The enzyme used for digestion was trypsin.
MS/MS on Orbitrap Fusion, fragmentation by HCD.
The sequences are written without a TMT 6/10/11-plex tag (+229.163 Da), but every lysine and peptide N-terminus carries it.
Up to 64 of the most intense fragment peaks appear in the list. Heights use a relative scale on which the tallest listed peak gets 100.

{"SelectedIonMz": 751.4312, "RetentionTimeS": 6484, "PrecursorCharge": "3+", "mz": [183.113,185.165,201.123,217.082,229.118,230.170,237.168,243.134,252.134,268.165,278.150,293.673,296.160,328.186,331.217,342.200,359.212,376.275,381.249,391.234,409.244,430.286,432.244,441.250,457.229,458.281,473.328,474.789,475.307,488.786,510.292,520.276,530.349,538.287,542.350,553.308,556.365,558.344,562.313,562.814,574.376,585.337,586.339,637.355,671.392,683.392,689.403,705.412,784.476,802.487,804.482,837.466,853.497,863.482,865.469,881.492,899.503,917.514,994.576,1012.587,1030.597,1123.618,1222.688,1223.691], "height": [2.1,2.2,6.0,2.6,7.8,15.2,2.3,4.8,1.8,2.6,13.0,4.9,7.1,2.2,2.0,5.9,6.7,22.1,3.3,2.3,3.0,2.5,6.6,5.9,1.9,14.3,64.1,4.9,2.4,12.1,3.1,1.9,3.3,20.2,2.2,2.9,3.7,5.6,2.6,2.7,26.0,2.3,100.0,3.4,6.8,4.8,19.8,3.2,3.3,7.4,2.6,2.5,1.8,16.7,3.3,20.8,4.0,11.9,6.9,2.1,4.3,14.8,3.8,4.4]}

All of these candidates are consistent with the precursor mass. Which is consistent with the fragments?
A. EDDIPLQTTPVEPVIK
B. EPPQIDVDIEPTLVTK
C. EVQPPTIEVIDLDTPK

EVQPPTIEVIDLDTPK, labeled C. For the b and y ions, the match counts are 2 for A, 3 for B and 16 for C.

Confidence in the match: almost certain, 99%
Assignments:
201.123 → internal EV-CO
217.082 → internal DT
229.118 → internal EV
230.170 → intact tag
237.168 → y2 2+
243.134 → internal IE
278.150 → internal PPT-H2O
296.160 → internal PPT
328.186 → internal VID
331.217 → a1
342.200 → internal IEV
359.212 → b1
376.275 → y1
409.244 → internal PPTI
430.286 → a2
457.229 → internal EVID
458.281 → b2
473.328 → y2
538.287 → internal PPTIE
556.365 → y3-H2O
558.344 → a3
574.376 → y3
586.339 → b3
637.355 → internal PPTIEV
671.392 → y4-H2O
683.392 → b4
689.403 → y4
784.476 → y5-H2O
802.487 → y5
853.497 → a6
863.482 → b6-H2O
881.492 → b6
899.503 → y6-H2O
917.514 → y6
994.576 → b7
1012.587 → y7-H2O
1030.597 → y7
1123.618 → b8
1222.688 → b9
1223.691 → b9 isotope